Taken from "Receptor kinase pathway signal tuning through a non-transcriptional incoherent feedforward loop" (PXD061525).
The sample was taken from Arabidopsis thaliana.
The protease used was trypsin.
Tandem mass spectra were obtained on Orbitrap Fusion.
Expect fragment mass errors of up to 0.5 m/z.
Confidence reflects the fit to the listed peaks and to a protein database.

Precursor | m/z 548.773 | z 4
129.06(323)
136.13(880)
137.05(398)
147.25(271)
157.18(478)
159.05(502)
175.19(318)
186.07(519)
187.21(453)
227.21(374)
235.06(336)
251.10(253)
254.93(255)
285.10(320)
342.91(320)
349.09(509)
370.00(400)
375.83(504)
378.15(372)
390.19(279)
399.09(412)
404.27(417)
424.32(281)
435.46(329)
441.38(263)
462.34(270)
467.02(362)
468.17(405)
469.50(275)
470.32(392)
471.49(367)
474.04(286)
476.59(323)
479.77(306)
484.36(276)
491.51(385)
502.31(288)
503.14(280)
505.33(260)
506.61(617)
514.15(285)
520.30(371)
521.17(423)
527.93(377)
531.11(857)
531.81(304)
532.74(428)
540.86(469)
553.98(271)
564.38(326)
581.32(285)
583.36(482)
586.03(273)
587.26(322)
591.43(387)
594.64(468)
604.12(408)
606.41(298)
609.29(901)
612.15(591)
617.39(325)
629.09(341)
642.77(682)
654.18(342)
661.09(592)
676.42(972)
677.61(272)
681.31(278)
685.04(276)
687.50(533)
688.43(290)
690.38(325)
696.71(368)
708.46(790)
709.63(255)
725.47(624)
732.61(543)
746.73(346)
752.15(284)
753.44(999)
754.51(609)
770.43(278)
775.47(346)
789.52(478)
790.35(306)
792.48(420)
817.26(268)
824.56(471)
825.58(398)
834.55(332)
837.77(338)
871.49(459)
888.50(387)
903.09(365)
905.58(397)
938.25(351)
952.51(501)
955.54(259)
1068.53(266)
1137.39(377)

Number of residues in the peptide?
19 amino acid residues.

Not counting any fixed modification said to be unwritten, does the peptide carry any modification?
Yes. To be listed: oxidation on M15.

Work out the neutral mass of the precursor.
2191.063 Da, obtained as 4 × (m/z − 1.00728).

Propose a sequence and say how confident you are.
KSYTEVYALGQYISM[Oxidation]SAHK (confident)

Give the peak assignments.
147.25 (y1), 676.42 (y6), 789.52 (y7), 952.51 (y8), 540.86 (y9^2), 441.38 (y12^3), 792.48 (y14^2), 609.29 (b5), 708.46 (b6), 871.49 (b7), 424.32 (y4-18), 462.34 (b4-18), 136.13 (imm(Y)), 677.61 (y6 isotope), 709.63 (b6 isotope), 790.35 (y7 isotope)